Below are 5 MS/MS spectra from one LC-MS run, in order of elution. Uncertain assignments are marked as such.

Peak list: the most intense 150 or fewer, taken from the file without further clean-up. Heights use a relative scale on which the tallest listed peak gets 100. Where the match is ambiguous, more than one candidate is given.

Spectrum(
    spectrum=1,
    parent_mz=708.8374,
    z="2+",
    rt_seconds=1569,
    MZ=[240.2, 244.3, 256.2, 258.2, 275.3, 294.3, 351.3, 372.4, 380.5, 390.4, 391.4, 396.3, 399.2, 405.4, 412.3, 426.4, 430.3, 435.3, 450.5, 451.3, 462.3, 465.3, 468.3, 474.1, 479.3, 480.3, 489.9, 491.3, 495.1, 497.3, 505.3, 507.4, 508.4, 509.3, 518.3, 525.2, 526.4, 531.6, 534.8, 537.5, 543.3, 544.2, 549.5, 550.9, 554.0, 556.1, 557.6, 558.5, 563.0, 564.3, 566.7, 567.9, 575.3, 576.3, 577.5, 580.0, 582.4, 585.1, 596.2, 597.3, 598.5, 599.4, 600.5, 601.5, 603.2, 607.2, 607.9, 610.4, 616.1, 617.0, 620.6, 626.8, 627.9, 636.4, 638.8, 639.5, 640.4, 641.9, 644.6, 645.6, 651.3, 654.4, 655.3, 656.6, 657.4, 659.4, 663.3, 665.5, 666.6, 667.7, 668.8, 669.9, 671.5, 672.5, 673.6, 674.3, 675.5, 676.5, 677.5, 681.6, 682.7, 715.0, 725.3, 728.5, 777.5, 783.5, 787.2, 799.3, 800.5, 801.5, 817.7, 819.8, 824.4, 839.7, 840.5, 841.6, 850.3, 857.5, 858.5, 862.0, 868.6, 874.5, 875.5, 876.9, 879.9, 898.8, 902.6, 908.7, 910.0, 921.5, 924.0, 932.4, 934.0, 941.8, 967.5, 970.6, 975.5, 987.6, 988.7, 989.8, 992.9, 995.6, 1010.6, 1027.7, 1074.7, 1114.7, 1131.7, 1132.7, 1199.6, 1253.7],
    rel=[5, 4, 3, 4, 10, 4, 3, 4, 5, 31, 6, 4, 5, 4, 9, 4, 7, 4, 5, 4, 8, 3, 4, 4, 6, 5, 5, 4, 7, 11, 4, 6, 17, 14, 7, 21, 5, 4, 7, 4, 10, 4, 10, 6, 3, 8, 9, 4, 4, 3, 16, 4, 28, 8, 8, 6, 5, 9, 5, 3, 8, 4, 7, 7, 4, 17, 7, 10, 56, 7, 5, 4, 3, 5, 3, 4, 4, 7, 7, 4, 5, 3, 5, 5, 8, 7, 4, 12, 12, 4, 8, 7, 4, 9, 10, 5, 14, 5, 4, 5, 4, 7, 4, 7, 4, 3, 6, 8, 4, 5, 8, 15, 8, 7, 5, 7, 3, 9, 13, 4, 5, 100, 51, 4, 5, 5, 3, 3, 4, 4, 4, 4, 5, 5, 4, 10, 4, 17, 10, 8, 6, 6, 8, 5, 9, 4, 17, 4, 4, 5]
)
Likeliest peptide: GEVGSLGQNGQN(deam)GAK
Confidence: fairly high
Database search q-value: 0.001
Ions assigned: 275.3 y3, 390.4 y4, 391.4 y4 M+1, 412.3 b5-H2O, 430.3 b5, 518.3 y5, 543.3 b6, 544.2 b6 M+1, 566.7 y12++, 575.3 y6, 576.3 y6 M+1, 582.4 b7-H2O, 616.1 y13++, 728.5 b8, 857.5 y9-NH3, 874.5 y9, 875.5 y9 M+1, 970.6 y10-NH3, 987.6 y10, 988.7 y10 M+1, 1010.6 b11-NH3, 1027.7 b11, 1074.7 y11, 1131.7 y12, 1132.7 y12 M+1, 1199.6 b13

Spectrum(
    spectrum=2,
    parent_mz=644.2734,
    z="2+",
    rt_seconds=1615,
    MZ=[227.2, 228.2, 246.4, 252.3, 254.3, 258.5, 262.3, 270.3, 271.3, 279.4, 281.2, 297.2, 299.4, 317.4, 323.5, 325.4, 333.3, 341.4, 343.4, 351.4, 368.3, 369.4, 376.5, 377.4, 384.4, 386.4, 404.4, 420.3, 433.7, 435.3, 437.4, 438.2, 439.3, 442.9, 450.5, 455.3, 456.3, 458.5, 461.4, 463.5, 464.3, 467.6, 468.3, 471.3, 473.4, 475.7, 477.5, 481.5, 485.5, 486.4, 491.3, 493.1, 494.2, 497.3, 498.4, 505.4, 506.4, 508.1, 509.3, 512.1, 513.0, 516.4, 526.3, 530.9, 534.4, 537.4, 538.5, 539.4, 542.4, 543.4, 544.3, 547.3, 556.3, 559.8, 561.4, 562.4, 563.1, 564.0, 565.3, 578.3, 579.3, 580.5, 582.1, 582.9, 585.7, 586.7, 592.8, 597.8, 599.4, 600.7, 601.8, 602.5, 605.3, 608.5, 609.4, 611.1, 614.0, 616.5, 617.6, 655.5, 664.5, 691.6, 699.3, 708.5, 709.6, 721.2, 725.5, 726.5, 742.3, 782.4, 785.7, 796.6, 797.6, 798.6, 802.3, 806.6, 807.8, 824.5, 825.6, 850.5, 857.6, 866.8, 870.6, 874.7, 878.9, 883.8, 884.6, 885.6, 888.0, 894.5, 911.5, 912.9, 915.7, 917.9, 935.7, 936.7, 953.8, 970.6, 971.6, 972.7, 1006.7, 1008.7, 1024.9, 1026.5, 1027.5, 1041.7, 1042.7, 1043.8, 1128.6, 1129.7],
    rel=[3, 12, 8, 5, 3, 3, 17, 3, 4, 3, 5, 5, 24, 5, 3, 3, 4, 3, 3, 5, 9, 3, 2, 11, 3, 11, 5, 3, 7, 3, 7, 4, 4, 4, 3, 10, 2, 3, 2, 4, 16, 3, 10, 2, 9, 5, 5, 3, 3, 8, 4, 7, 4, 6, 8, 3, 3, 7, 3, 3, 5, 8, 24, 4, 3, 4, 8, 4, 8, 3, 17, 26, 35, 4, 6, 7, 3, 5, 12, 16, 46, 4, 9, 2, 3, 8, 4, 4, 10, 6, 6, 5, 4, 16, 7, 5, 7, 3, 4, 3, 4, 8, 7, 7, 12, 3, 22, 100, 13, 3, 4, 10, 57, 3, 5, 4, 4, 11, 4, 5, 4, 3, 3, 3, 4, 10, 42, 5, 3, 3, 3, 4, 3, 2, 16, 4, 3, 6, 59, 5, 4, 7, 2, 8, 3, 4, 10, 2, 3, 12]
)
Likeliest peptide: SASASSAFDSN(deam)SR
Confidence: high
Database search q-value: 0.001
Ions assigned: 228.2 b3-H2O, 246.4 b3, 262.3 y2, 299.4 b4-H2O, 317.4 b4, 377.4 y3, 386.4 b5-H2O, 404.4 b5, 464.3 y4, 473.4 b6-H2O, 491.3 b6, 544.3 b7-H2O, 561.4 y5-H2O, 565.3 y11++, 579.3 y5, 580.5 y5 M+1, 709.6 b8, 726.5 y6, 797.6 y7, 798.6 y7 M+1, 824.5 b9, 825.6 b9 M+1, 884.6 y8, 885.6 y8 M+1, 911.5 b10, 971.6 y9, 972.7 y9 M+1, 1026.5 b11, 1027.5 b11 M+1, 1042.7 y10, 1043.8 y10 M+1, 1129.7 y11

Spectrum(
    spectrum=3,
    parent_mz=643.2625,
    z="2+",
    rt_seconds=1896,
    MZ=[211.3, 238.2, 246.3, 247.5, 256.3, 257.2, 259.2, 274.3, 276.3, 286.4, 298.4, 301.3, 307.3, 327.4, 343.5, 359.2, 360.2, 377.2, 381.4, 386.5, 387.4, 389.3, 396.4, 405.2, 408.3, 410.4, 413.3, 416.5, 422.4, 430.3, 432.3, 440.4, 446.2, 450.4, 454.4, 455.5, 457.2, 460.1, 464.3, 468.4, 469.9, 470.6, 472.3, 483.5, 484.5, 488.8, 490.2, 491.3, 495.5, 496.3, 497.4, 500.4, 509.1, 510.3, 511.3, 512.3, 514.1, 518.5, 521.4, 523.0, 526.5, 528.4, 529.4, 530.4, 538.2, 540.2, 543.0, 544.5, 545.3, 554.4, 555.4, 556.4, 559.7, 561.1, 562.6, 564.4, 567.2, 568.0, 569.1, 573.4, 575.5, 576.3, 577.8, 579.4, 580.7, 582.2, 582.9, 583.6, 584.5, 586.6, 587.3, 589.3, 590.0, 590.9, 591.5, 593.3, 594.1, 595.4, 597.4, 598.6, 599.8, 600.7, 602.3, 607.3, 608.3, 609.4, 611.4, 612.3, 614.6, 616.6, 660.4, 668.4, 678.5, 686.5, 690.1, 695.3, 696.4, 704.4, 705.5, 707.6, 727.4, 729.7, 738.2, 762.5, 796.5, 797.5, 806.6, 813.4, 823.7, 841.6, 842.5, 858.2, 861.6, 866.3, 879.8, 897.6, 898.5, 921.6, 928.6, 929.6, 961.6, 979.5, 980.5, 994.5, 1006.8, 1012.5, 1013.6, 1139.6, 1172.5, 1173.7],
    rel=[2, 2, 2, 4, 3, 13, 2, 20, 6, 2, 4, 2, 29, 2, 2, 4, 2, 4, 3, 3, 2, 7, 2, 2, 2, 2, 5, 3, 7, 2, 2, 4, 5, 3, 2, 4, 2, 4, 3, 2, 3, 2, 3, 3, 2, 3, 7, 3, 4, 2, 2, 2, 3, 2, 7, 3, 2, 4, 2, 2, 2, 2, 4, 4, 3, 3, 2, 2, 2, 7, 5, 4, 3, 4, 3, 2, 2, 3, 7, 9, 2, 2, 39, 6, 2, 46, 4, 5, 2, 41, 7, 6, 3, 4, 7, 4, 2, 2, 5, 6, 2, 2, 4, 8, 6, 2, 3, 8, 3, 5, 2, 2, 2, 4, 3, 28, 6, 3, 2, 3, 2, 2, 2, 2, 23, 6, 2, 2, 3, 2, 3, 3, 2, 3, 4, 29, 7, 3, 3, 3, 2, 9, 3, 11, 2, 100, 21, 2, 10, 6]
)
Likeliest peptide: IC(cam)N(deam)TTLC(cam)DC(cam)K
Confidence: high
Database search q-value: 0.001
Ions assigned: 246.3 a2, 256.3 b2-H2O, 257.2 b2-NH3, 274.3 b2, 307.3 y2, 389.3 b3, 422.4 y3, 472.3 b4-H2O, 490.2 b4, 491.3 b4 M+1, 573.4 b5-H2O, 577.8 y9-H2O++, 582.2 y4, 586.6 y9++, 591.5 b5, 686.5 b6-H2O, 695.3 y5, 696.4 y5 M+1, 704.4 b6, 796.5 y6, 797.5 y6 M+1, 897.6 y7, 898.5 y7 M+1, 961.6 b8-H2O, 979.5 b8, 980.5 b8 M+1, 994.5 y8-H2O, 1012.5 y8, 1013.6 y8 M+1, 1139.6 b9, 1172.5 y9

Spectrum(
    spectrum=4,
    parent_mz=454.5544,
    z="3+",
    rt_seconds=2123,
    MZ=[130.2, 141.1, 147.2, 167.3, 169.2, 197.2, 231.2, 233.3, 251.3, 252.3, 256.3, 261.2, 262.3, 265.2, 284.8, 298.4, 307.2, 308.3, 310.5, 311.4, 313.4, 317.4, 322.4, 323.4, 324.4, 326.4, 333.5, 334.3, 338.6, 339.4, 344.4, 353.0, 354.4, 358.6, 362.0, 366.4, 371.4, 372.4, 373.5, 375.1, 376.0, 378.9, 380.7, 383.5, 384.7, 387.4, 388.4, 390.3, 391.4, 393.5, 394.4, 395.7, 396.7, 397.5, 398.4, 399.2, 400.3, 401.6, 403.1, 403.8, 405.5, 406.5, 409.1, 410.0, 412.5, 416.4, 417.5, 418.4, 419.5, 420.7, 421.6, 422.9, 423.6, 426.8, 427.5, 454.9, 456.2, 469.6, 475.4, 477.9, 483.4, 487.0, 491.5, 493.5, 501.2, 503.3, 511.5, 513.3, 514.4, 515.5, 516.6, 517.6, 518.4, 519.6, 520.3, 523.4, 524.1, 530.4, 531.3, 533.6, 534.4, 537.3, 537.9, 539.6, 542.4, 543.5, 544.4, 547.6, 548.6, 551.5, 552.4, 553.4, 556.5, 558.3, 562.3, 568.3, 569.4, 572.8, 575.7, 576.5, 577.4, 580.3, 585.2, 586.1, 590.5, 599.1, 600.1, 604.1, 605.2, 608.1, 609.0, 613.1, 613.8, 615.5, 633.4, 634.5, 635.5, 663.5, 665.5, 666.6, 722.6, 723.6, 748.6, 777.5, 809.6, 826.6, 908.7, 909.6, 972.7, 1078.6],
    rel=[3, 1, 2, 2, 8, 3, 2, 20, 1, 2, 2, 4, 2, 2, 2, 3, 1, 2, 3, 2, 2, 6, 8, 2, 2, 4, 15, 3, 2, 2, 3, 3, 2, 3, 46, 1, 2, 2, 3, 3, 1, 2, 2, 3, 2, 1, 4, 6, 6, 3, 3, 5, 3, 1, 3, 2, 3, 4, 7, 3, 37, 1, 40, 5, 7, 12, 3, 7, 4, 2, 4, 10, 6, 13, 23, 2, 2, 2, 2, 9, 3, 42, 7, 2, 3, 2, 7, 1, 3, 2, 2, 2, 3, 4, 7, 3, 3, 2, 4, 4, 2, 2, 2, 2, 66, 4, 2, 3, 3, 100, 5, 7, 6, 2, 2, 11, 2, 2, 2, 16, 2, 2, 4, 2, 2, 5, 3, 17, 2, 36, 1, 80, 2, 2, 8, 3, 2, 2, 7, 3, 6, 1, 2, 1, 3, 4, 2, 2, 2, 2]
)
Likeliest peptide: M(ox)LEYSGPGH(cam)GIK
Confidence: medium
Ions assigned: 233.3 a2, 261.2 b2, 333.5 y6++, 362.0 y7++ or a3, 405.5 y8++, 477.9 y9-H2O++, 487.0 y9++, 551.5 y10++, 568.3 y5, 569.4 y5 M+1, 608.1 y11++ or b11++, 665.5 y6, 666.6 y6 M+1, 809.6 y8

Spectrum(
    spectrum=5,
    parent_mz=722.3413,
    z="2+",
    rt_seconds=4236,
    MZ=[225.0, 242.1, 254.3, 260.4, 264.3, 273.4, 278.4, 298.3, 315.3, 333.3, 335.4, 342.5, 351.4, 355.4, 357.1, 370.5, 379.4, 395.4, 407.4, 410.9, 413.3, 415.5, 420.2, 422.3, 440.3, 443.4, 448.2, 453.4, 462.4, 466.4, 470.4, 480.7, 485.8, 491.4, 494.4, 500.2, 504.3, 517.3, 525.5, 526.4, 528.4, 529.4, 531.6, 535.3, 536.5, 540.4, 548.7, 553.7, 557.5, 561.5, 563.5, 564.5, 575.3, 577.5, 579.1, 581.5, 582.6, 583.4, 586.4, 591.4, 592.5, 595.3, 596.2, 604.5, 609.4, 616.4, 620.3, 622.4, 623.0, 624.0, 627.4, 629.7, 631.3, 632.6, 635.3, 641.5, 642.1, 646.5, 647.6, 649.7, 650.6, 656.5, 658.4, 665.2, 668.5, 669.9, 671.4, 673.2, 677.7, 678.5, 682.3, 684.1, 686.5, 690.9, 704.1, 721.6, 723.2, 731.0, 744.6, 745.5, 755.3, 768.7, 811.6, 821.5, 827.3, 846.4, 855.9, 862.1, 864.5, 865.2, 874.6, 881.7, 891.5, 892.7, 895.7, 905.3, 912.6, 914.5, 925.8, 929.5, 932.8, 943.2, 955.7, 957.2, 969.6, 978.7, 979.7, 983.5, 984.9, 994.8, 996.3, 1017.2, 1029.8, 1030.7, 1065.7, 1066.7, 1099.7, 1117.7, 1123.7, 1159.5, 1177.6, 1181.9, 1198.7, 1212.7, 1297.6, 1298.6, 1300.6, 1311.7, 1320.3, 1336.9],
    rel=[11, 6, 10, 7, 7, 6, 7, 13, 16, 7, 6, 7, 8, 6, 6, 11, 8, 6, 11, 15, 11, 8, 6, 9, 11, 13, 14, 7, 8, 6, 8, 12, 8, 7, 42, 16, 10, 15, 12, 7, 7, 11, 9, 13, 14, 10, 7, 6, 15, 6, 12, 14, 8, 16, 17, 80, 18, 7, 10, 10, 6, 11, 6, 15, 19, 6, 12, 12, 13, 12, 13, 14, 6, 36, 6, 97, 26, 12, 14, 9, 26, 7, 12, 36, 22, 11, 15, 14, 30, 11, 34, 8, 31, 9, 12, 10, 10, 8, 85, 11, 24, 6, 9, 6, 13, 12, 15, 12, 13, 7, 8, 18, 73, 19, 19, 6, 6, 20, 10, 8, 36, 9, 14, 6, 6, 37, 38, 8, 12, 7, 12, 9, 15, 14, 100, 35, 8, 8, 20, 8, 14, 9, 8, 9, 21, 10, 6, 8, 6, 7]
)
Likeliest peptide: GSSFSSFYSSFIK
Confidence: high
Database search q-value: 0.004
Ions assigned: 260.4 y2, 379.4 b4, 407.4 y3, 466.4 b5, 494.4 y4, 535.3 b6-H2O, 581.5 y5, 582.6 y5 M+1, 744.6 y6, 745.5 y6 M+1, 874.6 y7-NH3, 891.5 y7, 892.7 y7 M+1, 978.7 y8, 1065.7 y9, 1066.7 y9 M+1, 1212.7 y10, 1297.6 b12, 1298.6 b12 M+1

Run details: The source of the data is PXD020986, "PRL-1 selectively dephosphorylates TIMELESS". The biological source of the sample is Drosophila melanogaster. tagged TIM or PER with kinases, plus PRL-1 or PRL-1 dsRNA. Experimental condition: strain: S2; material: cells, immunoprecipitated gel band. Proteolysis: trypsin. Run on LTQ Orbitrap Elite, fragmented with CID. Fragments were measured at unit resolution, so match them within 0.5 m/z.